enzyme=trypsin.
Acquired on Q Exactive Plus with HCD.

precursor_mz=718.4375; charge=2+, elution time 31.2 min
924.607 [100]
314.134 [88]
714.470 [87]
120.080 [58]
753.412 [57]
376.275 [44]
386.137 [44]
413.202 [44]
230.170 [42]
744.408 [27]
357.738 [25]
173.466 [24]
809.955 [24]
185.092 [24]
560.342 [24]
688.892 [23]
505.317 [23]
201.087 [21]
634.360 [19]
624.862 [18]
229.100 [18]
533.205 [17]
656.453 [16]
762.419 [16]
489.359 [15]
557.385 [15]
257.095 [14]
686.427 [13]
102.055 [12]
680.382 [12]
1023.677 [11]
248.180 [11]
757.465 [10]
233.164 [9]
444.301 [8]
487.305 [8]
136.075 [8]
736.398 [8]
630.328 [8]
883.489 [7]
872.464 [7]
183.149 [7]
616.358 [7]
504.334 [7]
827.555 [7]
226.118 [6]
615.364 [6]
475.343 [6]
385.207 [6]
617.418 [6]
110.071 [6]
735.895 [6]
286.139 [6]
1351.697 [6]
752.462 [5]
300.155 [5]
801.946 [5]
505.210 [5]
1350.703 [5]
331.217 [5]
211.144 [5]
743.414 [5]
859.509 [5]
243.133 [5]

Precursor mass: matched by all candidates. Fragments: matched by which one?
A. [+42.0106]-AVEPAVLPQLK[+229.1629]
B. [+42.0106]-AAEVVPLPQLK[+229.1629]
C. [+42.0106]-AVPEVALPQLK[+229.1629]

B; [+42.0106]-AAEVVPLPQLK[+229.1629]. Series b and y, matched ions: 5 for A, 10 for B and 5 for C.

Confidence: 0.99
Matched peaks: 376.275 is y1 +K[+229.1629]; 489.359 is y2 +L; 617.418 is y3 +Q; 714.470 is y4 +P; 827.555 is y5 +L; 924.607 is y6 +P; 1023.677 is y7 +V; 185.092 is b2 +[+42.0106]-AA; 314.134 is b3 +E; 413.202 is b4 +V; 286.139 is a3; 385.207 is a4; 300.155 is internal-AEV; 102.055 is immonium E; 230.170 is tag ion